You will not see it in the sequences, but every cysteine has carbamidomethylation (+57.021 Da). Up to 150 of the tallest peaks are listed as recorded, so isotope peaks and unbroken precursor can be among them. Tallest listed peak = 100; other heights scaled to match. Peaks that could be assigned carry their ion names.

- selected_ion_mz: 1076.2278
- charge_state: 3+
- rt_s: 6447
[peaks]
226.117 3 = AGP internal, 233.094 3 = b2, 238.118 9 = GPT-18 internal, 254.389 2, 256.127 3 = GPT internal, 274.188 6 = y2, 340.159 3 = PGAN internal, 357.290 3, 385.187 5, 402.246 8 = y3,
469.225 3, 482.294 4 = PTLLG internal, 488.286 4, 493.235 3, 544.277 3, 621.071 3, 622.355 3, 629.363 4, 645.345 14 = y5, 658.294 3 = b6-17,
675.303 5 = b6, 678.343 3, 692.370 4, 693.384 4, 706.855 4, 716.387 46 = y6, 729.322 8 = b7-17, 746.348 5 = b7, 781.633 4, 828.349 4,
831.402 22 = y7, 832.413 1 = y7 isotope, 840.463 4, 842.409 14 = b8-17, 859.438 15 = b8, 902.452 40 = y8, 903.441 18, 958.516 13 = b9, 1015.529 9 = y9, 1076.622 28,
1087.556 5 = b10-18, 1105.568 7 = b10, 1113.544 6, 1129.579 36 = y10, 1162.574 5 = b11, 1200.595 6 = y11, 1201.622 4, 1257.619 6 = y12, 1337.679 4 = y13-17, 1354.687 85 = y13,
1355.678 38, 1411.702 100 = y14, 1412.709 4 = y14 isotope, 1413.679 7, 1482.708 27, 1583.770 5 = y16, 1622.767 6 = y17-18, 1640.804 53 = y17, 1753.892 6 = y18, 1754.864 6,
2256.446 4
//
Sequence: MTSQNLAIVFGPTLLGTAGPGANIADAGWQVR
Conf.: 0.99
Mods: none
Elemental formula: C143H228N40O43S
Backbone bonds with an ion: 22 of 31
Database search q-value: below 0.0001
Protein match: RhoGAP group protein (SMACR_01245, A0A8S8ZDK2)
Organism: Sordaria macrospora
Precursor neutral mass: 3225.662 Da

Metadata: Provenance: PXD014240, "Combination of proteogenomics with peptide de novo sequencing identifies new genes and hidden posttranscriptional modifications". Source organism: Sordaria macrospora. Sample conditions: strain: R19027 (wild type); genotype: wild type; genome: PRJNA391581; material: mycelium; time: 7 days; medium: BMM liquid medium; method: trypsin digestion, pH 8. Protease for the digest: trypsin.